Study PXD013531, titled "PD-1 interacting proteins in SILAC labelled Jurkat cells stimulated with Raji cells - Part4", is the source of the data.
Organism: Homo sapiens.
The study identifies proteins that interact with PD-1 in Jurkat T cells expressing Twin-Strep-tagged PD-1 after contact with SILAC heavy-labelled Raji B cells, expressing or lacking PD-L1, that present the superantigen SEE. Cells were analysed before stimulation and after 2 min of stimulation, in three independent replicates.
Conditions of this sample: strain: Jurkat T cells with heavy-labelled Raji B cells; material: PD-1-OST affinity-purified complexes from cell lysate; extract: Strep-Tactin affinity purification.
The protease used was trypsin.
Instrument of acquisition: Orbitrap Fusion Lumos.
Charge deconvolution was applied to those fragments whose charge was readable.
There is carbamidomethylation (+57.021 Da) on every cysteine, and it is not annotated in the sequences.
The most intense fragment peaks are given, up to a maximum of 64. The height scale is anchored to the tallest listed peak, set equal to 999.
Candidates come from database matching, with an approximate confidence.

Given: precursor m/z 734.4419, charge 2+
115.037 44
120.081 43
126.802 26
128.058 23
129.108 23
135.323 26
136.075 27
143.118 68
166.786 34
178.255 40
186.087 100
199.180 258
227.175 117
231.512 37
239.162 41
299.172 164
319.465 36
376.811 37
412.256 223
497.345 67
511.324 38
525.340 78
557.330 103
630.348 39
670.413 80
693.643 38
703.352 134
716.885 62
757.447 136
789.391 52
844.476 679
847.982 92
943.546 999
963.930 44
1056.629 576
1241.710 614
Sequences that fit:
- LLQGGGVPRSRTVK | 60%
Neutral mass: 1466.869 Da
Assigned peaks: 199.180 a2 | 227.175 b2 | 299.172 LQG internal | 412.256 b4 | 557.330 y11^2 | 1056.629 y10 | 1241.710 y12